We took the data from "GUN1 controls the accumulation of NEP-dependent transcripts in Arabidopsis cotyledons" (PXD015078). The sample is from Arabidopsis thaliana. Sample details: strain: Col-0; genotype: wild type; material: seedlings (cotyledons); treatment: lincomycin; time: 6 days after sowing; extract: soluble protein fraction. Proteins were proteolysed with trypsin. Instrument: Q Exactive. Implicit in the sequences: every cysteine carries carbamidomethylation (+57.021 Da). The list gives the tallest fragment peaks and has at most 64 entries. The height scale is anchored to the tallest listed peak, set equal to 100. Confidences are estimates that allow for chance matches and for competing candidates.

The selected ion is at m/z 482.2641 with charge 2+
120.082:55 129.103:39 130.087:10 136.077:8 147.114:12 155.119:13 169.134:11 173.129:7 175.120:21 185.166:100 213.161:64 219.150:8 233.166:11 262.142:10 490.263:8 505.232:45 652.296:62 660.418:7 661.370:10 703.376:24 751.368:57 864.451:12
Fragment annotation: a2+ (185.166) | b2+ (213.161) | y6+ (652.296) | y7+ (751.368) | Imm-F (120.082) | y5+ (505.232) | y1-H2O+ (129.103) | y8+ (864.451) | y1+ (147.114) | y2+ (262.142) | y1-NH3+ (130.087)
Interpretation: VLVFGGEDK
Reliability: confident, 99%
Mods: none; Formula: C44H70N10O14; Theoretical neutral mass: 962.5073 Da; Mass error: +6.6 ppm; Share of listed intensity explained: 78%; Bonds covered: 6 of 8; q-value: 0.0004